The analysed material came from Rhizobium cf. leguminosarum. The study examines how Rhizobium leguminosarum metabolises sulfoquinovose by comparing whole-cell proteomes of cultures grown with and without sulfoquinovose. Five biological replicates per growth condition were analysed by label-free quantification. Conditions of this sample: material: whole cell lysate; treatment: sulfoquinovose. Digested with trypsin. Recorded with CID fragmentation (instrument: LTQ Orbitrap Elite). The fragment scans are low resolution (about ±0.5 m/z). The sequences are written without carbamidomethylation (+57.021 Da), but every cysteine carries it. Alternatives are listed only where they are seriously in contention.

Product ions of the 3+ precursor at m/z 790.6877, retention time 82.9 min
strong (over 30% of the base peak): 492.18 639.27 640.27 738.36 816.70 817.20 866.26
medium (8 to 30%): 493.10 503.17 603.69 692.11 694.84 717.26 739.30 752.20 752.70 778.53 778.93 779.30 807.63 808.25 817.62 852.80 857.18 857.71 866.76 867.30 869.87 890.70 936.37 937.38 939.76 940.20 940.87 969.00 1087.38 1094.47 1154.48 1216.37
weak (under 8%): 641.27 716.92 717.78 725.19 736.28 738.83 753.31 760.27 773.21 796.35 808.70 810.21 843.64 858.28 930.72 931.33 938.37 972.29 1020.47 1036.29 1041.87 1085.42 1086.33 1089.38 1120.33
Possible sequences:
1. LSVQYHDEDEGDDEVFGFLR - 99%
Molecular formula: C104H148N26O38
Mass error: -1.5 ppm
Explained intensity: 45%
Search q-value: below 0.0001
Observed mass: 2369.041 Da
Residues the ladder does not order: L1-S2, V3-D9, G11-D12, G17-F18, L19-R20
Peak identities:
m/z 492.18: y4
m/z 639.27: y5
m/z 738.36: y6
m/z 1154.48: y10
m/z 1085.42: y18^2
m/z 1087.38: b9
m/z 1216.37: b10
m/z 694.84: b12^2
m/z 752.20: b13^2
m/z 816.70: b14^2
m/z 866.26: b15^2
m/z 939.76: b16^2
m/z 1041.87: b18^2
m/z 1089.38: b19-18^2
m/z 493.10: y4 13C
m/z 640.27: y5 13C